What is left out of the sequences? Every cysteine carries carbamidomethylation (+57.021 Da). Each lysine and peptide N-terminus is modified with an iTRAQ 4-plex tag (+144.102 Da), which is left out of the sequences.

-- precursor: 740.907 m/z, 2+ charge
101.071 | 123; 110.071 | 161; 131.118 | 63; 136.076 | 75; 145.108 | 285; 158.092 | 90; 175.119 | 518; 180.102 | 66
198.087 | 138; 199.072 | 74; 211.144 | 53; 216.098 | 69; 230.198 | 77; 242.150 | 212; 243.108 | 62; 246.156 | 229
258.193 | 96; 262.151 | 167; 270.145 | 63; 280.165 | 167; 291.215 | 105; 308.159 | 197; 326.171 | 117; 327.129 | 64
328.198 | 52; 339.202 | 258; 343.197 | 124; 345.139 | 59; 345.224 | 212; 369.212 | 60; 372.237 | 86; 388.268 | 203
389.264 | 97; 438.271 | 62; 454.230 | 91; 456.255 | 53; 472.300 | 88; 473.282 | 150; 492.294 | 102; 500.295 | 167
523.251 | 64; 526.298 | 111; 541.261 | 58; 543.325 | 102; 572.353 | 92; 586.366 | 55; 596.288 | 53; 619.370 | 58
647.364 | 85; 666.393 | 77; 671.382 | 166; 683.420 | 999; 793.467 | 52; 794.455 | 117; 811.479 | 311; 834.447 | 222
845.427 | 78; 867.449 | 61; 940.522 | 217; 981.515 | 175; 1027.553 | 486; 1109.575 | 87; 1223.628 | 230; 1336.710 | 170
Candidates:
* INQFYGAPTAVR (very strong, 99%)
Modified residues: only the fixed ones; Chemical formula: C65[13C]3H105N18[15N]O18; Calculated mass: 1479.7956 Da; Intensity explained: 36%; Cleavages seen: 9 of 11; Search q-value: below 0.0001; Protein match: Acetyl-coenzyme A synthetase 2-like, mitochondrial (Acss1, Q99NB1); Taxon: Mus musculus; Residues the ladder does not order: P8-T9, A10-V11
Annotation: {"y_1": 175.119, "y_3": 345.224, "y_5": 543.325, "y_7": 671.382, "y_8": 834.447, "y_9": 981.515, "y_10": 1109.575, "y_11": 1223.628, "b_1": 258.193, "b_2": 372.237, "b_3": 500.295, "b_4": 647.364, "b_6": 867.449, "y_1-NH3": 158.092, "y_3-NH3": 328.198, "y_5-NH3": 526.298, "a_1": 230.198, "a_3": 472.300, "a_4": 619.370, "int. APT": 270.145, "int. PTAV": 369.212, "immonium Q": 101.071, "immonium Y": 136.076, "cleaved tag": 145.108}

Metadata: The sample was prepared from Mus musculus. Digestion: trypsin. The spectra were recorded on Q Exactive.